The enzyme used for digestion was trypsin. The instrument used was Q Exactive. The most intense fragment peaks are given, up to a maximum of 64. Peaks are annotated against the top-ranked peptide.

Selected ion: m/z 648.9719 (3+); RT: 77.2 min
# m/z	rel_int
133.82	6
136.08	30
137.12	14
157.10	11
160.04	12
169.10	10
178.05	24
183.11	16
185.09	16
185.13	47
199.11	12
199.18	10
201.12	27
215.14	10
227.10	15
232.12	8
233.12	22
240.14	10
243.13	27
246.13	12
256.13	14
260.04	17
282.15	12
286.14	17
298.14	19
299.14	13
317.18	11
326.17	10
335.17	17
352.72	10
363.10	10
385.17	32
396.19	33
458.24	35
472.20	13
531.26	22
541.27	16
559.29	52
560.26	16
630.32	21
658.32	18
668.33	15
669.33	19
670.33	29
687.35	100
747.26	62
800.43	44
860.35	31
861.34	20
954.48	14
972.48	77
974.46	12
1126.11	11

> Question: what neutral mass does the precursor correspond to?
Evaluating 3 × (m/z − 1.00728) gives 1943.894 Da.

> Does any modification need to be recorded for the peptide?
Yes, report carbamidomethylation on C6, carbamidomethylation on C15 and a heavy SILAC label on R17.

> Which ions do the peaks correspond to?
185.13 = y1 | 458.24 = y3 | 559.29 = y4 | 687.35 = y5 | 800.43 = y6 | 972.48 = y8 | 185.09 = b2 | 256.13 = b3 | 385.17 = b4 | 472.20 = b5 | 747.26 = b7 | 860.35 = b8 | 669.33 = y5-H2O | 670.33 = y5-NH3 | 335.17 = y5-H2O^2 | 954.48 = y8-H2O | 157.10 = a2 | 169.10 = int. PA | 286.14 = int. LGD | 298.14 = int. PAE | 363.10 = int. SC(cam)D

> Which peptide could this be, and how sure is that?
1. SPAESC(cam)DLLGDIQTC(cam)IR(+10): confident

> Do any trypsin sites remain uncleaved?
There are none.

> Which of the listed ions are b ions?
b2, b3, b4, b5, b7 and b8.